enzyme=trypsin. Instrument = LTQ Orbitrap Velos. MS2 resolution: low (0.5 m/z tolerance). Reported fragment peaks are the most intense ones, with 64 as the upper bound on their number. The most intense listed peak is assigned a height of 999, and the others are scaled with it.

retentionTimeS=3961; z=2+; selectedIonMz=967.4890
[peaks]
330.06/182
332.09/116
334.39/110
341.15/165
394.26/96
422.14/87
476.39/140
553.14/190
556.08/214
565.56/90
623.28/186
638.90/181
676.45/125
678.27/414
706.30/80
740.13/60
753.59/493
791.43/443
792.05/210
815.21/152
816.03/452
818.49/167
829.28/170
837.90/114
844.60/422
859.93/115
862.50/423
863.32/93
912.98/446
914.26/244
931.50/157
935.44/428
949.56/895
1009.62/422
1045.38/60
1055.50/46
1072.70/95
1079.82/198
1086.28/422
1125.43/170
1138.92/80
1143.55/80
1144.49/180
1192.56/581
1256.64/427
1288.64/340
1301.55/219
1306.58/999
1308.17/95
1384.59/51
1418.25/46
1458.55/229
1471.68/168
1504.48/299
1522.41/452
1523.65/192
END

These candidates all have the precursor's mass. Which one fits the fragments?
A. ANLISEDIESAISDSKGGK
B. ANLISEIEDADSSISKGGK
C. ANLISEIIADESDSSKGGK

A. b and y ions matched in the spectrum: 14 for A, 9 for B and 10 for C.

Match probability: 0.99
Peak identities: b4-H2O+ 394.26, y5+ 476.39, y7+ 678.27, y8+ 791.43, y16++ 818.49, y9+ 862.50, y9+ M+1 863.32, y10-H2O+ 931.50, y10+ 949.56, b10-NH3+ 1055.50, b10+ 1072.70, b11-H2O+ 1125.43, b11+ 1143.55, b12+ 1256.64, y13+ 1306.58, b14+ 1458.55, y15+ 1522.41